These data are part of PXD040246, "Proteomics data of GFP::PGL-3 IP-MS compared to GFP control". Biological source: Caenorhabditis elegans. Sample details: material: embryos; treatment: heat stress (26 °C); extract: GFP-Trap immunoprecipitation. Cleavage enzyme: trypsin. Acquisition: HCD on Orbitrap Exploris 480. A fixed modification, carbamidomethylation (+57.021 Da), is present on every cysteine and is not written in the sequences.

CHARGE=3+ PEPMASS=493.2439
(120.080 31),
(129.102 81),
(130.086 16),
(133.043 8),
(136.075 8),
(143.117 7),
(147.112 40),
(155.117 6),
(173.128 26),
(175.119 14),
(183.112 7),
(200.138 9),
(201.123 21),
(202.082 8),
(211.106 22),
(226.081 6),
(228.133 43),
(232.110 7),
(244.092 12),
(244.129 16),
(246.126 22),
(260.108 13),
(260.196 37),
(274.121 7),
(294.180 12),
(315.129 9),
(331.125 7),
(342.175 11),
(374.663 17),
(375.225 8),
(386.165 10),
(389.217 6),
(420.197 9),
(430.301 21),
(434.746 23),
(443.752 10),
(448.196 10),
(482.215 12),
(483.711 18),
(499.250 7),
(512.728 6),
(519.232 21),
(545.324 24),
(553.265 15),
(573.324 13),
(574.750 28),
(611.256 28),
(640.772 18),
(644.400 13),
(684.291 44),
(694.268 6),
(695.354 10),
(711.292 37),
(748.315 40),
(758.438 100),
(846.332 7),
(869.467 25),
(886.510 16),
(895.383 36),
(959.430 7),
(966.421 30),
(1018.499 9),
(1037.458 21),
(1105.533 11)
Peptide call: VCLSGDDDLKDLK
Conf.: probable
Could also be: none found
Elemental formula: C61H104N16O24S
Monoisotopic mass: 1476.7130 Da
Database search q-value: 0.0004
Protein: Uncharacterized ATP-dependent helicase C05C10.2 (C05C10.2, Q09449)
Taxon: Caenorhabditis elegans
Precursor neutral mass: 1476.710 Da
Residues the ladder does not order: V1-C2, G5-K10
Explained peaks: 129.102 (y1-H2O); 130.086 (y1-NH3); 133.043 (imm C(cam)); 147.112 (y1); 232.110 (a2); 260.108 (b2); 260.196 (y2); 375.225 (y3); 553.265 (y10++); 1018.499 (y9); 1105.533 (y10)